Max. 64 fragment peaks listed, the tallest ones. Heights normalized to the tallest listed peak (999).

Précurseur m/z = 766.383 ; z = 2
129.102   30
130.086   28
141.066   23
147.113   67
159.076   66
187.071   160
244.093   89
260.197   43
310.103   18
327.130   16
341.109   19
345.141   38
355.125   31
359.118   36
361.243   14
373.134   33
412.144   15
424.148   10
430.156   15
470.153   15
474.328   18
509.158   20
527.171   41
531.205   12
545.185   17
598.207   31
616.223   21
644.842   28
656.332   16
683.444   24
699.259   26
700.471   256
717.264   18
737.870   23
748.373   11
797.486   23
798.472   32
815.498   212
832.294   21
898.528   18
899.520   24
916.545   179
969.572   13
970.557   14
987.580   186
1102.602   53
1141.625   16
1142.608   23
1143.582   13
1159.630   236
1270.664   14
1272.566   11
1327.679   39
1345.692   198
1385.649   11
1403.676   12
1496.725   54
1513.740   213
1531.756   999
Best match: [Carbamidomethyl]-AEDGLNTTIGEGGIK
Estimated confidence: 15%
Could also be: AE[Carbamidomethyl]DGLNTTIGEGGIK (prob. 10%); AED[Carbamidomethyl]GLNTTIGEGGIK (prob. 10%)
Same sequence; the site is what is uncertain.
Neutral mass: 1530.751 Da
Identified fragments, taking the likeliest candidate:
129.102   30 "y1-H2O"
130.086   28 "y1-NH3"
141.066   23 "unknown"
147.113   67 "y1"
159.076   66 "unknown"
187.071   160 "unknown"
244.093   89 "unknown"
260.197   43 "y2"
310.103   18 "unknown"
327.130   16 "unknown"
341.109   19 "unknown"
345.141   38 "a3"
355.125   31 "b3-H2O"
359.118   36 "unknown"
361.243   14 "unknown"
373.134   33 "b3"
412.144   15 "b4-H2O"
424.148   10 "unknown"
430.156   15 "b4"
470.153   15 "unknown"
474.328   18 "unknown"
509.158   20 "unknown"
527.171   41 "unknown"
531.205   12 "unknown"
545.185   17 "unknown"
598.207   31 "unknown"
616.223   21 "unknown"
644.842   28 "unknown"
656.332   16 "unknown"
683.444   24 "unknown"
699.259   26 "unknown"
700.471   256 "unknown"
717.264   18 "unknown"
737.870   23 "unknown"
748.373   11 "unknown"
797.486   23 "unknown"
798.472   32 "unknown"
815.498   212 "unknown"
832.294   21 "unknown"
898.528   18 "unknown"
899.520   24 "unknown"
916.545   179 "unknown"
969.572   13 "unknown"
970.557   14 "unknown"
987.580   186 "unknown"
1102.602   53 "y11"
1141.625   16 "y12-H2O"
1142.608   23 "y12-NH3"
1143.582   13 "unknown"
1159.630   236 "y12"
1270.664   14 "unknown"
1272.566   11 "b13"
1327.679   39 "unknown"
1345.692   198 "unknown"
1385.649   11 "b14"
1403.676   12 "unknown"
1496.725   54 "unknown"
1513.740   213 "unknown"
1531.756   999 "p"

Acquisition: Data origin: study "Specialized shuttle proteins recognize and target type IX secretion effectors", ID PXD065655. Sample species: Flavobacterium johnsoniae. Experimental condition: strain: CJ1827 (streptomycin-resistant derivative of ATCC 17061); material: cell lysate; medium: Casitone Yeast Extract (CYE); extract: anti-GFP co-immunoprecipitation after DSSO cross-linking. The proteins had been digested by trypsin. Acquired on Q Exactive Plus. Fragments with a clear isotope pattern were recalculated as singly charged ions.